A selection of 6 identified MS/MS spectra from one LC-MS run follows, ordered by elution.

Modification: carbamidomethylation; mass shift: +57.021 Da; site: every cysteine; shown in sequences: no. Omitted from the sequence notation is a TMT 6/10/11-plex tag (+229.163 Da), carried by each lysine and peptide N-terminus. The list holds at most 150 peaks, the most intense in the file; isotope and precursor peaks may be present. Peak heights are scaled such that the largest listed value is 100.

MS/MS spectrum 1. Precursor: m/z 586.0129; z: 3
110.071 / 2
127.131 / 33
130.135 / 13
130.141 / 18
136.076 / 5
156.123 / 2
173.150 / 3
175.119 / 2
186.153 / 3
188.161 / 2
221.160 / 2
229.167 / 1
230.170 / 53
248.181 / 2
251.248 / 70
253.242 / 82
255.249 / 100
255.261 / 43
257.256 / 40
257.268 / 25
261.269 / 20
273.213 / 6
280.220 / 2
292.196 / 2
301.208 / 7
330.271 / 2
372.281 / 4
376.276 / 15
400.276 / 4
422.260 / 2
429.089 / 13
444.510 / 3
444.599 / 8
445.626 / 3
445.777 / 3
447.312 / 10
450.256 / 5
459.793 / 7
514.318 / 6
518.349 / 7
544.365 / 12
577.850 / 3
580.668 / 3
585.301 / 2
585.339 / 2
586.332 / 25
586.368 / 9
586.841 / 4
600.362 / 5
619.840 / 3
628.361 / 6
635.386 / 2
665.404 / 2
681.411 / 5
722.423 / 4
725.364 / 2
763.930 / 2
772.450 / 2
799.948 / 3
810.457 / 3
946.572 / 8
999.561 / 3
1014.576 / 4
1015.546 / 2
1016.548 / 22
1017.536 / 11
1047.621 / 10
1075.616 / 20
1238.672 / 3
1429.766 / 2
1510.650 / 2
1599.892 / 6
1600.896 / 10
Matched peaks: 127.131 is reporter ion | 130.135 is reporter ion | 130.141 is reporter ion | 136.076 is imm. Y | 230.170 is intact tag | 376.276 is y1 | 447.312 is y2 | 518.349 is y3 | 619.840 is b7²⁺ | 681.411 is y4 | 810.457 is y5 | 946.572 is b5 | 1047.621 is a6 | 1075.616 is b6 | 1238.672 is b7
Possible peptides: {"KSSGQEYAAK": "fairly confident, 90%"}

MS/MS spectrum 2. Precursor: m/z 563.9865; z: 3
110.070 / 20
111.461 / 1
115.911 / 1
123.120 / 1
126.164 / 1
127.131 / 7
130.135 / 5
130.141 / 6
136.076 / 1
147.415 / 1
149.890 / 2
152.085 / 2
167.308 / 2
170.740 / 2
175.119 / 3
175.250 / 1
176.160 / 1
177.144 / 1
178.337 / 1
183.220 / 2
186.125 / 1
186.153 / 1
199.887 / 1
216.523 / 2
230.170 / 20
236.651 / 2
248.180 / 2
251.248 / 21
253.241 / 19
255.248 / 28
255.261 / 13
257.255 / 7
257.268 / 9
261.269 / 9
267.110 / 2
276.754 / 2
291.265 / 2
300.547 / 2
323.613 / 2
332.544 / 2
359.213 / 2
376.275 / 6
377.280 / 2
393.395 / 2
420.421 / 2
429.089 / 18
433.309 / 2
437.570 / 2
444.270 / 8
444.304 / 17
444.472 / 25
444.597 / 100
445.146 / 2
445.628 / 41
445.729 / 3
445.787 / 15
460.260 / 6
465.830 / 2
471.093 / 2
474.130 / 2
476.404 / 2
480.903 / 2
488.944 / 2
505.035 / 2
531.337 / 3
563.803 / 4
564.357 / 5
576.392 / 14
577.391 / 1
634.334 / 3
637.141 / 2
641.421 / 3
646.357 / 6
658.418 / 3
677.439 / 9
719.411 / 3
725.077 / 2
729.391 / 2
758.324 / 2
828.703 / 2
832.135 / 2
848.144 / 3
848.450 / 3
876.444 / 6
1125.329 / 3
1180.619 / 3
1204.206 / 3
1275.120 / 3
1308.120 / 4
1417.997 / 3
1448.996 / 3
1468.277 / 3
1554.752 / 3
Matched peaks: 110.070 is imm. H | 127.131 is reporter ion | 130.135 is reporter ion | 130.141 is reporter ion | 230.170 is intact tag | 359.213 is b1 | 376.275 is y1 | 377.280 is y1 isotope | 460.260 is b2 | 531.337 is a3 | 576.392 is y3 | 577.391 is y3 isotope | 646.357 is b4 | 677.439 is y4 | 729.391 is b5-H2O | 848.450 is a6 | 876.444 is b6
Possible peptides: {"ETVSTEHTSLK": "fairly confident, 90%"}

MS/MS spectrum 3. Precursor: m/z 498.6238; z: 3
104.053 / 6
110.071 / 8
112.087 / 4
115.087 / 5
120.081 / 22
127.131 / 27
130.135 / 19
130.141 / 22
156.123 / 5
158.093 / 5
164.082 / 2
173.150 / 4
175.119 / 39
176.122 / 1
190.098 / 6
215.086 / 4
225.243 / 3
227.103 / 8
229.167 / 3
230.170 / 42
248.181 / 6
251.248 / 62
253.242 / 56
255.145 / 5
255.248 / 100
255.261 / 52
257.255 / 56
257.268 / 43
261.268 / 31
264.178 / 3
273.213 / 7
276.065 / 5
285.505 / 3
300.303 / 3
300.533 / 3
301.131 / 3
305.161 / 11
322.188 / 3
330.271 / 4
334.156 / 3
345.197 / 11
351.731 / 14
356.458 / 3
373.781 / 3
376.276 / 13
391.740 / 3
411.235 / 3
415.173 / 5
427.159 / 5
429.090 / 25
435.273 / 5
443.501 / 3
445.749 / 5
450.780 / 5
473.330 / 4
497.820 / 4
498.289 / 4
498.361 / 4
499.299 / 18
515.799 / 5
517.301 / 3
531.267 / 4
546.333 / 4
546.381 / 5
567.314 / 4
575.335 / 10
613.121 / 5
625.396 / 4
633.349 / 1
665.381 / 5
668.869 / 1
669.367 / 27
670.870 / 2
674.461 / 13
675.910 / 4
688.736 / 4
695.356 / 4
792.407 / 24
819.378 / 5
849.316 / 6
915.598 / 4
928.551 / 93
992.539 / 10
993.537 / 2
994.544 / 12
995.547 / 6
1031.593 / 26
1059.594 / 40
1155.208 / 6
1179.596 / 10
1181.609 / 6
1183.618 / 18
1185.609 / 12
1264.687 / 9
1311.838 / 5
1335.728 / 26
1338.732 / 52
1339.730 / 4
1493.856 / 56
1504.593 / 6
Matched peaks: 104.053 is imm. M | 112.087 is imm. R-NH3 | 120.081 is imm. F | 127.131 is reporter ion | 130.135 is reporter ion | 130.141 is reporter ion | 158.093 is y1-NH3 | 175.119 is y1 | 176.122 is y1 isotope | 230.170 is intact tag | 305.161 is y2-NH3 | 322.188 is y2 | 345.197 is b1 | 351.731 is b2²⁺ | 391.740 is b3-NH3²⁺ | 435.273 is y3 | 575.335 is y7²⁺ | 674.461 is a2 | 695.356 is y5 | 792.407 is y6 | 928.551 is b4 | 1031.593 is a5 | 1059.594 is b5 | 1493.856 is precursor
Possible peptides: {"DKPEMLFR": "confident, 99%"}

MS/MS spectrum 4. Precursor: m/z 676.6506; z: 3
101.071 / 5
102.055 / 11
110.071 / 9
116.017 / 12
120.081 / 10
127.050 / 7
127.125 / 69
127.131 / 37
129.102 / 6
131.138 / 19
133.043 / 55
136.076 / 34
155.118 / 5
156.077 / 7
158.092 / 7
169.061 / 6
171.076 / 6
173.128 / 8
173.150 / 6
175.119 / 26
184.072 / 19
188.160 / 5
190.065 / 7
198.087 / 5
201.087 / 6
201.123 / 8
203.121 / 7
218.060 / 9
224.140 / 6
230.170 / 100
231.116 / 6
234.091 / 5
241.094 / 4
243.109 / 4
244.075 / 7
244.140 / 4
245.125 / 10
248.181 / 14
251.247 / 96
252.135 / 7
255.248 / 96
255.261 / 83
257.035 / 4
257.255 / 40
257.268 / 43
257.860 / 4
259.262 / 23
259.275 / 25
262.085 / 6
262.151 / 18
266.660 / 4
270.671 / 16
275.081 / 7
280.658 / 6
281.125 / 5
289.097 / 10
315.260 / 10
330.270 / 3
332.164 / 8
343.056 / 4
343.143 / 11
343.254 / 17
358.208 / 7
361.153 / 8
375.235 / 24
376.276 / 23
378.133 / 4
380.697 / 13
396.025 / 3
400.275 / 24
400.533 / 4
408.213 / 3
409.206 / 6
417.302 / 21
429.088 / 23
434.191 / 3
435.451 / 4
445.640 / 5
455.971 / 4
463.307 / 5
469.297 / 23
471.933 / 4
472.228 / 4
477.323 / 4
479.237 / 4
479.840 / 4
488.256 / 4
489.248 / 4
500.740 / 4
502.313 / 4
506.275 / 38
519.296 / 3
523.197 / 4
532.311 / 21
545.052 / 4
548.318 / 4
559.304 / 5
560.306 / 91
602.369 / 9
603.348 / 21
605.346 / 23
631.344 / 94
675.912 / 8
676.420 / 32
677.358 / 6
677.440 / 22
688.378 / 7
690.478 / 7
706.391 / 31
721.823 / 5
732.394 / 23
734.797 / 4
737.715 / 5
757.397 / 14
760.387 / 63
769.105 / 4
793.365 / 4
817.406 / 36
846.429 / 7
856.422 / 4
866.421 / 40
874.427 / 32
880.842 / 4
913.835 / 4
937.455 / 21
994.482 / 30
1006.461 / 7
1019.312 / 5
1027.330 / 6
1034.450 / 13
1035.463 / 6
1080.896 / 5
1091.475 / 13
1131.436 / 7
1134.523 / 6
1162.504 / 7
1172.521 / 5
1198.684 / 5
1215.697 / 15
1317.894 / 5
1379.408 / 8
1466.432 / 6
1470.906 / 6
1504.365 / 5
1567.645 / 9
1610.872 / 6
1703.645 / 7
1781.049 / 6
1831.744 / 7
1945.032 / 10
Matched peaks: 102.055 is imm. E | 127.125 is reporter ion | 127.131 is reporter ion | 131.138 is reporter ion | 133.043 is imm. C(cam) | 158.092 is y1-NH3 | 175.119 is y1 | 230.170 is intact tag | 244.140 is y2-H2O | 245.125 is y2-NH3 | 262.151 is y2 | 275.081 is GGC internal | 289.097 is GCA internal | 315.260 is a1 | 332.164 is TVM internal | 343.143 is CTV-H2O internal | 343.254 is b1 | 358.208 is y3-NH3 | 361.153 is CTV internal | 375.235 is y3 | 400.275 is b2 | 489.248 is y4-NH3 | 506.275 is y4 | 532.311 is a3 | 560.306 is b3 | 603.348 is a4 | 605.346 is y5 | 631.344 is b4 | 688.378 is y6-H2O | 706.391 is y6 | 732.394 is a5 | 760.387 is b5 | 817.406 is b6 | 846.429 is a7 | 856.422 is b7-H2O | 866.421 is y7 | 874.427 is b7 | 937.455 is y8 | 994.482 is y9 | 1006.461 is a8 | 1034.450 is b8 | 1091.475 is b9
Possible peptides: {"LGCAEGGCGACTVMLSR": "confident, 99%"}

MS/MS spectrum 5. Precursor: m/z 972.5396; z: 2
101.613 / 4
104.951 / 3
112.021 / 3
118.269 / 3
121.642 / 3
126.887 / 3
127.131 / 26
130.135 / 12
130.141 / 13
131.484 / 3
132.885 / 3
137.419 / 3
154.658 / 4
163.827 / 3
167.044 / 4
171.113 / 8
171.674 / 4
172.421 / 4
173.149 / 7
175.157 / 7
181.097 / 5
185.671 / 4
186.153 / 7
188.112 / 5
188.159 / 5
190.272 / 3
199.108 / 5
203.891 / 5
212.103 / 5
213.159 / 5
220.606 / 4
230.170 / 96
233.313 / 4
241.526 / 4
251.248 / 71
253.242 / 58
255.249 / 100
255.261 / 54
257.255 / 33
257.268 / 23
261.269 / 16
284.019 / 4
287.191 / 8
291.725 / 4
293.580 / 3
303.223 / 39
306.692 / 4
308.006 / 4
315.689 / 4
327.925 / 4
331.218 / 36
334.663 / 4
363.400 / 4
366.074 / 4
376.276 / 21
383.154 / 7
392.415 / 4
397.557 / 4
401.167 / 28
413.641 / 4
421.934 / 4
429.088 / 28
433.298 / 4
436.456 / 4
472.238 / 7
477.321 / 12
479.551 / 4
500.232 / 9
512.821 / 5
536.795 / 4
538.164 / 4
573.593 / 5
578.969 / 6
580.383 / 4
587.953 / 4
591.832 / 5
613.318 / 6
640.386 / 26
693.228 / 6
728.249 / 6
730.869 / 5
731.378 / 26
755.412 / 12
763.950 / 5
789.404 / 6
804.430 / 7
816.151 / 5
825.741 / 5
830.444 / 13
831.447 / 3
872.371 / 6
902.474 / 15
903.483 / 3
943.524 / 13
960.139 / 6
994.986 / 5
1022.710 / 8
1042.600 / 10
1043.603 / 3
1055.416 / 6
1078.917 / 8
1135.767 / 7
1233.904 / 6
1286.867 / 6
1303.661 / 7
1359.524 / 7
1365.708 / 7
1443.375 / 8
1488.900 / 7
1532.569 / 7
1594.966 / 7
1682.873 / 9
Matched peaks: 127.131 is reporter ion | 130.135 is reporter ion | 130.141 is reporter ion | 230.170 is intact tag | 303.223 is a1 | 331.218 is b1 | 376.276 is y1 | 477.321 is y2 | 640.386 is y3 | 731.378 is b5 | 755.412 is y4 | 830.444 is b6 | 831.447 is b6 isotope | 902.474 is y5 | 903.483 is y5 isotope | 943.524 is b7 | 1042.600 is b8 | 1043.603 is b8 isotope
Possible peptides: {"TPTSDVLVFDYTK": "confident, 99%"}

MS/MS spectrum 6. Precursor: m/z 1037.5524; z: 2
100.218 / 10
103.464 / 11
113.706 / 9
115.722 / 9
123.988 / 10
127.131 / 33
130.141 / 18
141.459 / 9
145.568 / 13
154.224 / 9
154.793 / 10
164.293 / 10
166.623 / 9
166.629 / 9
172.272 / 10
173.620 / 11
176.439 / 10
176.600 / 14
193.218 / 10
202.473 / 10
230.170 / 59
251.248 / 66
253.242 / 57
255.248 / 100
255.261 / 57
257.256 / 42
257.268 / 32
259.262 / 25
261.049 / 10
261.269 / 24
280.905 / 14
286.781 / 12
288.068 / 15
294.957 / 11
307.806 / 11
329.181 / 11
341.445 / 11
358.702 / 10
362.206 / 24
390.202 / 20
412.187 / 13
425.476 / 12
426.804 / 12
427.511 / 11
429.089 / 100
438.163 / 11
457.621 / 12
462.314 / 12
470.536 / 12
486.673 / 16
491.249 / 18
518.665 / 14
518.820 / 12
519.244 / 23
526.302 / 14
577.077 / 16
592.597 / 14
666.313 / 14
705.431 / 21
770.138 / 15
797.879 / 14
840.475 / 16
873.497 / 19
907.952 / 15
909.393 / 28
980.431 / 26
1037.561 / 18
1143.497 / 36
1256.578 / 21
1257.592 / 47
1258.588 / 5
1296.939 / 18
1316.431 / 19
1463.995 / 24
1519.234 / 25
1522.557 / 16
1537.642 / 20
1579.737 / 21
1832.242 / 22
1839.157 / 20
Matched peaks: 127.131 is reporter ion | 130.141 is reporter ion | 230.170 is intact tag | 362.206 is a1 | 390.202 is b1 | 491.249 is a2 | 519.244 is b2 | 666.313 is b3 | 705.431 is y4 | 909.393 is b5 | 980.431 is b6 | 1143.497 is b7 | 1256.578 is b8
Possible peptides: {"CEFQDAYLLLSEK": "fairly confident, 90%"}

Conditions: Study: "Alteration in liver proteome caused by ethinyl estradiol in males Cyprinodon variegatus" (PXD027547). The sample was taken from Cyprinodon variegatus. The study asks how the synthetic estrogen ethinyl estradiol changes the liver proteome of adult male sheepshead minnow. Fish were exposed to 100 ng/L ethinyl estradiol or a DMSO solvent control for 7 days. Five pools per treatment, each of three fish, were labelled in one TMT10-plex set and split into 8 fractions. Conditions of this sample: run type: fraction series; material: liver; sex: male; TMT mix: 5 ethinyl estradiol 100 ng/L pools and 5 solvent control (DMSO) pools; time: 7 days exposure. Proteins were digested with trypsin. What were the spectra measured on? LTQ Orbitrap Elite.